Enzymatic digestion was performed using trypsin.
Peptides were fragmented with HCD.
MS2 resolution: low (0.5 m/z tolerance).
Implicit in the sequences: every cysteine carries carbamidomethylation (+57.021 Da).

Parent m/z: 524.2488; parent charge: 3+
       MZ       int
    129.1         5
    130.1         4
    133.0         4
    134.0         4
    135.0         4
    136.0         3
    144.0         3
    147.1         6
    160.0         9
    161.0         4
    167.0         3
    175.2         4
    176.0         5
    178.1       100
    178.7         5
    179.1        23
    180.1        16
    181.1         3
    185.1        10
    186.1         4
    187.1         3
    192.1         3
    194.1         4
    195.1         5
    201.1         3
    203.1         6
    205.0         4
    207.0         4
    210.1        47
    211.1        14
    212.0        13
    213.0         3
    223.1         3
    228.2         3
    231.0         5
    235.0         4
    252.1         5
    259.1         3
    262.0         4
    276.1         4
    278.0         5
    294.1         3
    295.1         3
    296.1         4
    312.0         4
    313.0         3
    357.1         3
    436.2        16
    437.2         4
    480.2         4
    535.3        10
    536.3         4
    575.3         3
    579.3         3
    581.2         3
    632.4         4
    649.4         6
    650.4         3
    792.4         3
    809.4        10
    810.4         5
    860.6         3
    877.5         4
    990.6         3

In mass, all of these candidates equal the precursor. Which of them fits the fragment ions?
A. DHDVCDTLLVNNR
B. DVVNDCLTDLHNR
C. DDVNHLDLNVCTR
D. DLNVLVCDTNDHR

C, which is DDVNHLDLNVCTR. Looking at matched b and y ions, we get 4 for A, 1 for B, 10 for C and 2 for D.

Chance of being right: 0.99
Peaks accounted for:
y1 +R 175.2
y3 +CT 436.2
y4 +V 535.3
y5 +N 649.4
y7 +DL 877.5
y8 +L 990.6
b2 +DD 231.0
b5 +VNH 581.2
b7 +LD 809.4
a2 203.1
y3 isotope 437.2
y4 isotope 536.3
b7 isotope 810.4